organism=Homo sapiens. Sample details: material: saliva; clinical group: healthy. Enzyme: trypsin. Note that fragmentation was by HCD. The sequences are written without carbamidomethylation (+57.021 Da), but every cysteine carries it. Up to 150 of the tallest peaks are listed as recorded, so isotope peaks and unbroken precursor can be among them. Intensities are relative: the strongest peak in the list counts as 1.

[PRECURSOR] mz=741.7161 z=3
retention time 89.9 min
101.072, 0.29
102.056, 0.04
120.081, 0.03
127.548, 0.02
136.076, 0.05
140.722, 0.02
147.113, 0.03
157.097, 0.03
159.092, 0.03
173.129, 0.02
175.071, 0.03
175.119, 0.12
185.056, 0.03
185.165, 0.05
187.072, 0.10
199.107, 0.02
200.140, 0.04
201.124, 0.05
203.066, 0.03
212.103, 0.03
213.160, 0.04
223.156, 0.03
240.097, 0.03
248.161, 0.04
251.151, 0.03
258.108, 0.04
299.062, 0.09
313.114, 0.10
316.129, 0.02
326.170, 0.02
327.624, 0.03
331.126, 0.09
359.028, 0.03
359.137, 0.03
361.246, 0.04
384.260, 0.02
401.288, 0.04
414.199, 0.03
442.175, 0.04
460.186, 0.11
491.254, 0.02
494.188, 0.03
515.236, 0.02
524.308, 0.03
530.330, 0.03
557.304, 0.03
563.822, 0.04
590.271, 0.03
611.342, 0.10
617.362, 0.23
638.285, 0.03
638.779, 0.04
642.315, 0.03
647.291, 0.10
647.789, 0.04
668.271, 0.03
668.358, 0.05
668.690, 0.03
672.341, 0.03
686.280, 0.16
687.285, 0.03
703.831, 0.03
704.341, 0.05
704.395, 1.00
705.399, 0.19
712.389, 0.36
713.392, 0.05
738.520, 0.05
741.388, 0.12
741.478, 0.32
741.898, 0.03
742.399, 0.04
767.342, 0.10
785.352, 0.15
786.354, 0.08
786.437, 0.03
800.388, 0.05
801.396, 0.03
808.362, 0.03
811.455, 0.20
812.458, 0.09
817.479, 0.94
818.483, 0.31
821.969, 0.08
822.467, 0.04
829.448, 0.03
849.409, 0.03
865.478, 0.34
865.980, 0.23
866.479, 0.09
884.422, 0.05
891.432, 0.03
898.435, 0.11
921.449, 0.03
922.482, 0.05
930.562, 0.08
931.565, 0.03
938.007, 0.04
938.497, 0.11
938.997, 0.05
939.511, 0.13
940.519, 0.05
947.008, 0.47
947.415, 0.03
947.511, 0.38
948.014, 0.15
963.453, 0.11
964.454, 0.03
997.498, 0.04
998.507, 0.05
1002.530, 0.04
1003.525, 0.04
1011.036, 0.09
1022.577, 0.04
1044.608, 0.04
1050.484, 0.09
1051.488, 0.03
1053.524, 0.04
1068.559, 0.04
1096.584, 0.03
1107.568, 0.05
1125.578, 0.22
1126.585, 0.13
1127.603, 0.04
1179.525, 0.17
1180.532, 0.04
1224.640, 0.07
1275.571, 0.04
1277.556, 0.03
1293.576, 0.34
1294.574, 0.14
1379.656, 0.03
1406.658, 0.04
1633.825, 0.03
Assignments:
- 175.119: y1
- 401.288: y3
- 530.330: y4
- 617.362: y5
- 704.395: y6
- 817.479: y7
- 930.562: y8
- 1044.608: y9
- 786.437: y13²⁺
- 821.969: y14²⁺
- 865.478: y15²⁺
- 947.008: y16²⁺
- 1011.036: y17²⁺
- 203.066: b2
- 331.126: b3
- 494.188: b4
- 808.362: b7
- 921.449: b8
- 1050.484: b9
- 1179.525: b10
- 590.271: b10²⁺
- 1293.576: b11
- 647.291: b11²⁺
- 1406.658: b12
- 703.831: b12²⁺
- 384.260: y3-NH3
- 938.007: y16-H2O²⁺
- 938.497: y16-NH3²⁺
- 1002.530: y17-NH3²⁺
- 185.056: b2-H2O
- 313.114: b3-H2O
- 1275.571: b11-H2O
- 638.285: b11-H2O²⁺
- 638.779: b11-NH3²⁺
- 175.071: a2
- 173.129: LS-CO internal
- 201.124: LS internal
- 101.072: immonium Q
- 102.056: immonium E
- 136.076: immonium Y
- 647.789: b11²⁺ 13C
- 705.399: y6 13C
- 818.483: y7 13C
- 822.467: y14²⁺ 13C
- 865.980: y15²⁺ 13C
- 866.479: y15²⁺ 13C2
- 931.565: y8 13C
- 938.997: y16-NH3²⁺ 13C
- 947.511: y16²⁺ 13C
- 948.014: y16²⁺ 13C2
- 1051.488: b9 13C
- 1180.532: b10 13C
- 1294.574: b11 13C
Best match: DSQYSARIEENILSSELLR
Posterior probability: 99%
Precursor mass error: +3.9 ppm; Explained intensity: 59%; Residues whose order the peaks leave open: D1-S2